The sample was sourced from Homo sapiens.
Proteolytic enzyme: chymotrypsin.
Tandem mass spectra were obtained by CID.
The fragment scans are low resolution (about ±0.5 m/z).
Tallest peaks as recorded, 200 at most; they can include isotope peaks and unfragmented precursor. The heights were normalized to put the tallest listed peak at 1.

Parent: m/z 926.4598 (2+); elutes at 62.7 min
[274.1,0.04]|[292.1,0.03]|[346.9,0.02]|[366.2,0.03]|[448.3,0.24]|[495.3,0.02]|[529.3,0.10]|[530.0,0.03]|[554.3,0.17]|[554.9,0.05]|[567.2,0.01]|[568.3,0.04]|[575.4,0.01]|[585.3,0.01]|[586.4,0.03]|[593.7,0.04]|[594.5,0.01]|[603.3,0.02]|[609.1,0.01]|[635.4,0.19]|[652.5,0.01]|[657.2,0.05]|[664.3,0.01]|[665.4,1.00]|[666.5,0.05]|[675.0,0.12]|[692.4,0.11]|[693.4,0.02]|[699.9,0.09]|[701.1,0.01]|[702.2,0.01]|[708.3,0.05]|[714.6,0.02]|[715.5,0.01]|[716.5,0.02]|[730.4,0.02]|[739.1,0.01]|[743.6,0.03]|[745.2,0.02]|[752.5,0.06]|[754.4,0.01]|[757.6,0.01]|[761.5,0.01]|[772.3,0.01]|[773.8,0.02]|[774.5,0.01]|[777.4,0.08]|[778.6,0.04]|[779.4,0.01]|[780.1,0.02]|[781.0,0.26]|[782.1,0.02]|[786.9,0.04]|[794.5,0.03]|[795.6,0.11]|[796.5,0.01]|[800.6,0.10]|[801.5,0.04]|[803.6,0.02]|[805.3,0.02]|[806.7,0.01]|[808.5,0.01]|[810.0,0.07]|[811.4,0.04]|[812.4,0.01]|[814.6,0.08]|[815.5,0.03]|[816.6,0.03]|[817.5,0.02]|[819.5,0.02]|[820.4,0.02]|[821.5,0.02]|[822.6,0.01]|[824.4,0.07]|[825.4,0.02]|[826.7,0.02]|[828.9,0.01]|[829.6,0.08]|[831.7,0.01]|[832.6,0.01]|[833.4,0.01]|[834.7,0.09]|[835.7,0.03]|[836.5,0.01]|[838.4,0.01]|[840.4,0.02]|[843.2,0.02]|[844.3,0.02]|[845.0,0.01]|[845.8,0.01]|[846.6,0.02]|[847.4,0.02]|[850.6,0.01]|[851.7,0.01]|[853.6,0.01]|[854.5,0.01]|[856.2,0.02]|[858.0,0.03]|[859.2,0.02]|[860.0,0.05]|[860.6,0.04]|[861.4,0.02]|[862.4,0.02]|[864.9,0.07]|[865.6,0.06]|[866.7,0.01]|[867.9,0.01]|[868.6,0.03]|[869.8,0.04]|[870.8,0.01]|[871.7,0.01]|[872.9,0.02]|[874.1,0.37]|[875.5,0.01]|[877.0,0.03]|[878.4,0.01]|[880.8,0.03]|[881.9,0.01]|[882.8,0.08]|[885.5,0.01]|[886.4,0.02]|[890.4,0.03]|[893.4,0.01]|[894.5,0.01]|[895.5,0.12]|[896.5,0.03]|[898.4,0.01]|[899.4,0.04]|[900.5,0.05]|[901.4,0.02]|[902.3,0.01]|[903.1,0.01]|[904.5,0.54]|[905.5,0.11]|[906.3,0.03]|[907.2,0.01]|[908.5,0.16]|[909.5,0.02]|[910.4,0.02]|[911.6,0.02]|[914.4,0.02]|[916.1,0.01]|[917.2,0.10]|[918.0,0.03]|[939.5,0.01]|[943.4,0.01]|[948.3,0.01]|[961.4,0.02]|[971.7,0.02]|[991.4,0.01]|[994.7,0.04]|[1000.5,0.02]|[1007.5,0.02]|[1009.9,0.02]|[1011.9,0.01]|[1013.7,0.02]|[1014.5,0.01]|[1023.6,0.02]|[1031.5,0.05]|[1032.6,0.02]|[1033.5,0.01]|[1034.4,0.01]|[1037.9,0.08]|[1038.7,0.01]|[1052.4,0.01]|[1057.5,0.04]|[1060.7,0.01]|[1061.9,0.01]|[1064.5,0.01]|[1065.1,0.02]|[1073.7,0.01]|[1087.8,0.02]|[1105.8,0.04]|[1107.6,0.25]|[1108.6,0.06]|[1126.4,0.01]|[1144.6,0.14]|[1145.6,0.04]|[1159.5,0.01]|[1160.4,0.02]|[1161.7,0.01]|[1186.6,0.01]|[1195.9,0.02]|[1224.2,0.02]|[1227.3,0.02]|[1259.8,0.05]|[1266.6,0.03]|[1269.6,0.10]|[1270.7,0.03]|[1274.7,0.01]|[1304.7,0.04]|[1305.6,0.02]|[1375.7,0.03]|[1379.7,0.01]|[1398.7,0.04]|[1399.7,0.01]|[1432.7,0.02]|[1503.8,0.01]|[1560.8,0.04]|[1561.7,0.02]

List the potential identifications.
  WGTKIKDAMIC(cam)AGASGVS | almost certain

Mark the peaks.
y8	708.3
y9 +I	821.5
y11 +AM	1023.6
y13 +KD	1266.6
b5	586.4
b6 +K	714.6
b7 +D	829.6
b8 +A	900.5
b9 +M	1031.5
b10 +I	1144.6
b11 +C(cam)	1304.7
b12 +A	1375.7
b17++	874.1
b5-H2O	568.3
b7-H2O	811.4
prec-H2O++	917.2
b6 M+1	715.5
y9 M+1	822.6
b8 M+1	901.4
b9 M+1	1032.6
b10 M+1	1145.6
b11 M+1	1305.6